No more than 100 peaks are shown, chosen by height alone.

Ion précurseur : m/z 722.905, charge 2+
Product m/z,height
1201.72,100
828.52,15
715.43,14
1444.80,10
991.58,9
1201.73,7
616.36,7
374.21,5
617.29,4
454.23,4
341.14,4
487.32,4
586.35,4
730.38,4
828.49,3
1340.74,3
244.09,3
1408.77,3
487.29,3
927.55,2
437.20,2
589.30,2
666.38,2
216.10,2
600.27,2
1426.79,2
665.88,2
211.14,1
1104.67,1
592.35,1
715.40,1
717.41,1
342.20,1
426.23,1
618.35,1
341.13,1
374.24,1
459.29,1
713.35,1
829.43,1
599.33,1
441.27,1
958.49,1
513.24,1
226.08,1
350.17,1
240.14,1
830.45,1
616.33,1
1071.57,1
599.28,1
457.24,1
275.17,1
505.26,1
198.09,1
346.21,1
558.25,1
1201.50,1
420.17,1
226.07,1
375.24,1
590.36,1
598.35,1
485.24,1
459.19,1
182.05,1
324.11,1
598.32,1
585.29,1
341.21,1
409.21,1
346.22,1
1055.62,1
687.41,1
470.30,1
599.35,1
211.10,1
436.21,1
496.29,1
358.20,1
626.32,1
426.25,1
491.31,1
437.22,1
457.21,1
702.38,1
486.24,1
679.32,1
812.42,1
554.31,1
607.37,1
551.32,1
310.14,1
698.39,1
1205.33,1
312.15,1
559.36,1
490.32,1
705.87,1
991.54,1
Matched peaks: 275.17 is y2, 374.24 is y3, 487.32 is y4, 616.36 is y5, 715.43 is y6, 828.52 is y7, 991.58 is y8, 496.29 is y8²⁺, 1104.67 is y9, 1201.72 is y10, 665.88 is y11²⁺, 244.09 is b2, 341.14 is b3, 454.23 is b4, 617.29 is b5, 730.38 is b6, 958.49 is b8, 1071.57 is b9, 470.30 is y4-NH3, 598.35 is y5-H2O, 599.33 is y5-NH3, 487.29 is y8-H2O²⁺, 592.35 is y10-H2O²⁺, 226.08 is b2-H2O, 324.11 is b3-NH3, 436.21 is b4-H2O, 437.20 is b4-NH3, 599.28 is b5-H2O, 600.27 is b5-NH3, 713.35 is b6-NH3, 812.42 is b7-NH3, 216.10 is a2, 426.23 is a4, 589.30 is a5, 702.38 is a6, 1444.80 is precursor, 211.14 is internal PL, 342.20 is internal LVE, 374.21 is internal PLY, 441.27 is internal VELV, 505.26 is internal YLVE, 586.35 is internal PLYLV, 715.40 is internal PLYLVE, 375.24 is y3 M+1, 599.35 is y5-H2O M+1, 666.38 is y11²⁺ M+1
Call: NEPLYLVELVQK
Assignment confidence: secure, 99%
Lower-ranked matches: none close
Modifications: none
Molecular formula: C67H109N15O20
Calculated mass: 1443.7973 Da
Share of listed intensity explained: 83%
Source protein: Signal peptidase complex subunit 2 (SPC2, Q04969)
Taxon: Saccharomyces cerevisiae
Measured neutral mass: 1443.795 Da

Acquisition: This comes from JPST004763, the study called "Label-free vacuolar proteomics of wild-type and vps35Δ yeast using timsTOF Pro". The sample was obtained from Saccharomyces cerevisiae. Sample details: strain: BY4741; material: isolated vacuoles; genotype: vps35 deletion; time: stationary phase. Cleavage enzyme: trypsin. Which instrument? timsTOF Pro.